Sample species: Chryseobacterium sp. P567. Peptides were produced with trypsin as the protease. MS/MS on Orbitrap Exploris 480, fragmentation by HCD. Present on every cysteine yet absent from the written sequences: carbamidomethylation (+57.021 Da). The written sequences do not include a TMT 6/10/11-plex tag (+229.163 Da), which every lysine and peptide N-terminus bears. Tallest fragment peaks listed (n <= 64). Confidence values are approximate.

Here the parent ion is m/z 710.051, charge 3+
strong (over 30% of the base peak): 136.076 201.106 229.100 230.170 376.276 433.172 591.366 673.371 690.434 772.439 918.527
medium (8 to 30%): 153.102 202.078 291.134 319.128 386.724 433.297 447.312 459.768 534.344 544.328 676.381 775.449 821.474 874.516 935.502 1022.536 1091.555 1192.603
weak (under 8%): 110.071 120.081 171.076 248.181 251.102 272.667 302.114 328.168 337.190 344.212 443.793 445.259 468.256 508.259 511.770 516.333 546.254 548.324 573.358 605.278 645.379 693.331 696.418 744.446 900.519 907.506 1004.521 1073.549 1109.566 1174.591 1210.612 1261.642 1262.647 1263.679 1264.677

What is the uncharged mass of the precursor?
2127.131 Da, i.e. (m/z − 1.00728) × 3.

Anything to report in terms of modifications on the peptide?
No reportable modification.

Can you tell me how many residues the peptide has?
Number of residues: 16.

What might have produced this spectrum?
NTVEVYSSTPMVGSAK (prob. 99%)

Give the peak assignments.
- 136.076: immonium Y
- 201.106: internal-PM-CO
- 229.100: internal-PM
- 230.170: intact tag
- 251.102: internal-YS
- 328.168: internal-PMV
- 344.212: b1
- 376.276: y1
- 445.259: b2
- 447.312: y2
- 459.768: y7++
- 516.333: a3
- 534.344: y3
- 544.328: b3
- 573.358: y4-H2O
- 591.366: y4
- 645.379: a4
- 673.371: b4
- 690.434: y5
- 744.446: a5
- 772.439: b5
- 821.474: y6
- 900.519: y7-H2O
- 907.506: a6
- 918.527: y7
- 935.502: b6
- 1004.521: b7-H2O
- 1022.536: b7
- 1091.555: b8-H2O
- 1109.566: b8
- 1192.603: b9-H2O
- 1210.612: b9